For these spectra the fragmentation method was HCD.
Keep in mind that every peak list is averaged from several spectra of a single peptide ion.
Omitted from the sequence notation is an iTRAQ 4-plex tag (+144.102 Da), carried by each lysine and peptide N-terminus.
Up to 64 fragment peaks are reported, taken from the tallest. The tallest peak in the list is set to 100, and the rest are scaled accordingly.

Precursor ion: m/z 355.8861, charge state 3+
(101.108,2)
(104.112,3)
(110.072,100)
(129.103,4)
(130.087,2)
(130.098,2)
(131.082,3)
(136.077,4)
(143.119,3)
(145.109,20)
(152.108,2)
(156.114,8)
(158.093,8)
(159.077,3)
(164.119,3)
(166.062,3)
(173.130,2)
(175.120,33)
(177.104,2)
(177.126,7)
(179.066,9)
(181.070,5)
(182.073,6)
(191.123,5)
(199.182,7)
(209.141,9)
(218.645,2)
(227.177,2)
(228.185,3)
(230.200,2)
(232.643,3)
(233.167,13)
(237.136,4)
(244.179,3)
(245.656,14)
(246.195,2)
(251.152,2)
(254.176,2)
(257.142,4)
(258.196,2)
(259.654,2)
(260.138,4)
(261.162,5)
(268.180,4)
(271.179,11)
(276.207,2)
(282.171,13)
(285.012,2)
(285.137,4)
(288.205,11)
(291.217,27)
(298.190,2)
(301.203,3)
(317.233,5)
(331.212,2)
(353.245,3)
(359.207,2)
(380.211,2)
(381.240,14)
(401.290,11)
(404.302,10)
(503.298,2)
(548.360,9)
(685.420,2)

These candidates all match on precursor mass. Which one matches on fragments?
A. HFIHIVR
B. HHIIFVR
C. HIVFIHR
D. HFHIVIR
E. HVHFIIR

Choose E, HVHFIIR.

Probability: 99%
Assignments: H immonium at 110.072; y1 at 175.120; cleaved tag at 145.109; b2 at 381.240; internal FI-CO at 233.167; b1 at 282.171; y2-NH3 at 271.179; y3 at 401.290; y2 at 288.205; internal VH-CO at 209.141; y4 at 548.360; y1-NH3 at 158.093; internal II-CO at 199.182; internal FI at 261.162; b2++ at 191.123; internal VH at 237.136; internal HF at 285.137; internal HF-CO at 257.142; a2 at 353.245; a1 at 254.176; internal II at 227.177; y5 at 685.420; b3++ at 259.654